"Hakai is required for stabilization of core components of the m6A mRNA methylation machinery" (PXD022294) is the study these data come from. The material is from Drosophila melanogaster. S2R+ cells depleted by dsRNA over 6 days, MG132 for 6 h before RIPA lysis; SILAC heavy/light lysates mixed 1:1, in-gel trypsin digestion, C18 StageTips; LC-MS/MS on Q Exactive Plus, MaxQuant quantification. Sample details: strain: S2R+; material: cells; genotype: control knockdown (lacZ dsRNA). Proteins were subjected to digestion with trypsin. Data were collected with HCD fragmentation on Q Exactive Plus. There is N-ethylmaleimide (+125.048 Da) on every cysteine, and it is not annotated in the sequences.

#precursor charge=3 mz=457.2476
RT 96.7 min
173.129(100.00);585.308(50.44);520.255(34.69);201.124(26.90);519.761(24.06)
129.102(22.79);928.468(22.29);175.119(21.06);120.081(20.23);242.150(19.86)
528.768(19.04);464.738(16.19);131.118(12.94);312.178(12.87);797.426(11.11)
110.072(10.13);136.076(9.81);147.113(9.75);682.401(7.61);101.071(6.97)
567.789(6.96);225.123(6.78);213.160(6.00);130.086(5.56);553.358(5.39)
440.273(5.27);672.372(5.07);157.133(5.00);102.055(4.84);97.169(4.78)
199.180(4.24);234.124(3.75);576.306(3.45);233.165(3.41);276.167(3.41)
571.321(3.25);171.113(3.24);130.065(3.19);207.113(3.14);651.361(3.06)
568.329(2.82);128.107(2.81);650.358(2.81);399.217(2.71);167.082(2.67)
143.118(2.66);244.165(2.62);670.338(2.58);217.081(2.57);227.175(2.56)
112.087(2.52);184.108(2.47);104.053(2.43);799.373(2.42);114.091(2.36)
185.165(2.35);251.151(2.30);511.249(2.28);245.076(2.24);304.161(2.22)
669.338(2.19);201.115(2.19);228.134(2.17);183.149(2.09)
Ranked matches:
  SLLQMDELKHR | 99%
Modified residues: none
Molecular formula: C58H100N18O18S
Monoisotopic mass: 1368.7184 Da
Precursor error: +1.9 ppm
Share of listed intensity explained: 70%
Bond coverage: 9 of 10
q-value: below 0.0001
Organism: Drosophila melanogaster
Neutral mass: 1368.721 Da
Peak labels:
101.071 Q immonium
102.055 E immonium
104.053 M immonium
110.072 H immonium
112.087 R-NH3 immonium
173.129 a2
175.119 y1
199.180 int. LL-CO
201.124 b2
217.081 int. DE-CO
227.175 int. LL
242.150 int. LQ
245.076 int. DE
312.178 y2
399.217 y6++
440.273 y3
464.738 y7++
519.761 y8-H2O++
520.255 y8-NH3++
528.768 y8++
553.358 y4
576.306 y9-H2O++
585.308 y9++
682.401 y5
797.426 y6
799.373 b7-H2O
928.468 y7